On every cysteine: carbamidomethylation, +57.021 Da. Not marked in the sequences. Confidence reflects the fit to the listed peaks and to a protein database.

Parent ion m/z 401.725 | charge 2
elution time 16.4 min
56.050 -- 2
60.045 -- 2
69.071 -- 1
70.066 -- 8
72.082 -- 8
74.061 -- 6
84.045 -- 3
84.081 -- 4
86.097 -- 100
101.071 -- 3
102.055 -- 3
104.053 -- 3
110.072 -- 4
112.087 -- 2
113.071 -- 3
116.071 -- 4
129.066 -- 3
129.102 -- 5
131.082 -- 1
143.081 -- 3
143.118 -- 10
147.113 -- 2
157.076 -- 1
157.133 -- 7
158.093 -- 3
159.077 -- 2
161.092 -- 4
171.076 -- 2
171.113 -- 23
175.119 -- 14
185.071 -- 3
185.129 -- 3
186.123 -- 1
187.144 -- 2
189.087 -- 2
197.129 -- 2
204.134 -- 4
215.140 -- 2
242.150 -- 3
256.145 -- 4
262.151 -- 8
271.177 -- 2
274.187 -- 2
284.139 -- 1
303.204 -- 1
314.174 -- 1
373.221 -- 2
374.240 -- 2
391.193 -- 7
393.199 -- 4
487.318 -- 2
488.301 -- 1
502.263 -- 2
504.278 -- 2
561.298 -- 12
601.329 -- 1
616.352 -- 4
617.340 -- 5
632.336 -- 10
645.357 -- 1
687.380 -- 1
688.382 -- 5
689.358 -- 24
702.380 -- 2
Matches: {"LGAGIESR": "99%"}
PTMs: none; Matched intensity: 63%; Bonds covered: 7 of 7; Source protein: Peptidase, M16 (Pitrilysin) family (MXAN_0791, Q1DE69); Location: 56-63; Protein's organism: Myxococcus xanthus; Order not fixed by the main ion series: none
Peak labels: y1 = 175.119; y2 = 262.151; y3 = 391.193; y4 = 504.278; y5 = 561.298; y6 = 632.336; y7 = 689.358; b2 = 171.113; b3 = 242.150; y1-NH3 = 158.093; a2 = 143.118; internal GA-CO = 101.071; internal GA = 129.066; immonium S = 60.045; immonium E-H2O = 84.045; immonium L/I = 86.097; immonium E = 102.055; immonium R-NH3 = 112.087

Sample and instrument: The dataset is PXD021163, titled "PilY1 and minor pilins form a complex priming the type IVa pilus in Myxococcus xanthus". Species of origin: Myxococcus xanthus DK 1622. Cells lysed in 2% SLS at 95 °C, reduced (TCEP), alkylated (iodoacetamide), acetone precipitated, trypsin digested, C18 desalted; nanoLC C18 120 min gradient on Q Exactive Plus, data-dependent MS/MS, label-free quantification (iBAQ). Proteolysis was carried out with trypsin.